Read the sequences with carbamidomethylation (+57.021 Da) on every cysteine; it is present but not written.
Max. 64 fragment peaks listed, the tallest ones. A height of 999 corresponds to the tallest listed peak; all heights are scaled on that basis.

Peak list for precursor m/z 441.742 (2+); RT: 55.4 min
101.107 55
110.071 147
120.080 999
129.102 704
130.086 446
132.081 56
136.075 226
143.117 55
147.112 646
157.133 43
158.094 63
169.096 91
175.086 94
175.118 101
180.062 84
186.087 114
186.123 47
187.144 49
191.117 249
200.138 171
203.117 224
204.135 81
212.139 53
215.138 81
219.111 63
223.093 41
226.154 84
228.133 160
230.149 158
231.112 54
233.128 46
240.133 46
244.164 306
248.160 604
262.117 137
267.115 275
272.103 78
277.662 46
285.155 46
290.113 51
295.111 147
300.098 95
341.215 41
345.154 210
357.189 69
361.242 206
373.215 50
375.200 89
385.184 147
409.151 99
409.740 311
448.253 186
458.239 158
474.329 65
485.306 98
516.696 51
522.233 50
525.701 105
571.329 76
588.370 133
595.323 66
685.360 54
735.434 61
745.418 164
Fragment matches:
120.080 → Imm-F
129.102 → y1-H2O
147.112 → y1
248.160 → y2
130.086 → y1-NH3
409.740 → prec-CH4SO++
267.115 → a2
345.154 → b3-CH4SO
361.242 → y3
458.239 → b4-CH4SO
230.149 → y2-H2O
295.111 → b2
588.370 → y5
409.151 → b3
375.200 → internal FNI
474.329 → y4
735.434 → y6
101.107 → Imm-K
231.112 → b2-CH4SO
522.233 → b4
341.215 → internal NII
What it could be:
  M(+15.99)FNIITK | confident, 99%
Modifications: oxidation on M1
Explained intensity: 56%
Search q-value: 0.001
Precursor neutral mass: 881.469 Da

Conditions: The proteins were cleaved with trypsin. Spectra were acquired by HCD fragmentation; the instrument was Q Exactive.